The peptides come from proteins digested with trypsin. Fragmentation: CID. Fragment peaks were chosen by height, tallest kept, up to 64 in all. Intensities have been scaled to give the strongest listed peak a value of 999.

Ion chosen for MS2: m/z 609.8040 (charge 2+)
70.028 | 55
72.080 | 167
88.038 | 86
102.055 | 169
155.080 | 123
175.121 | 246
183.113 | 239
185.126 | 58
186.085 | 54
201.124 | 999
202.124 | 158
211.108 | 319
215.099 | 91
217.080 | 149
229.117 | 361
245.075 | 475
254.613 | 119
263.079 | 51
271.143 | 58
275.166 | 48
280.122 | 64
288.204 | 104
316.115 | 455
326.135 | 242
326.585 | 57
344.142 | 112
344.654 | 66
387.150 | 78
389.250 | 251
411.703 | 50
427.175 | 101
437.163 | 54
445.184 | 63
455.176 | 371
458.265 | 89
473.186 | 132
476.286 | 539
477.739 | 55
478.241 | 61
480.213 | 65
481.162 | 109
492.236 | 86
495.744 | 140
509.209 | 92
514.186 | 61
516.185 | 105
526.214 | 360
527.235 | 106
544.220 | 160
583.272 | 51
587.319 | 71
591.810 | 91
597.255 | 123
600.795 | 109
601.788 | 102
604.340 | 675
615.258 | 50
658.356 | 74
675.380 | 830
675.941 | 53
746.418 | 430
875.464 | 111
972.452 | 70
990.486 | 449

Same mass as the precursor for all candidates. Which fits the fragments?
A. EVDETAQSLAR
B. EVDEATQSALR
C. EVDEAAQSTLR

Answer: C
How many b and y ions match? 8 for A, 11 for B and 15 for C.

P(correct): 0.99
Fragment assignments: a2 201.124, y6 675.380, y5 604.340, y4 476.286, DE internal 245.075, DEA internal 316.115, y9 990.486, y7 746.418, b4-H2O 455.176, b2 229.117, b5-H2O 526.214, b2-H2O 211.108, y3 389.250, y1 175.121, b3-H2O 326.135, a1 102.055, immonium V 72.080, b5 544.220, DE-CO internal 217.080, y9++ 495.744, b4 473.186, b6-H2O 597.255, b3 344.142, y8 875.464, precursor-H2O++ 600.795, y2 288.204, y4-H2O 458.265, immonium D 88.038, DEAA internal 387.150, y6-NH3 658.356, y5-NH3 587.319, b6 615.258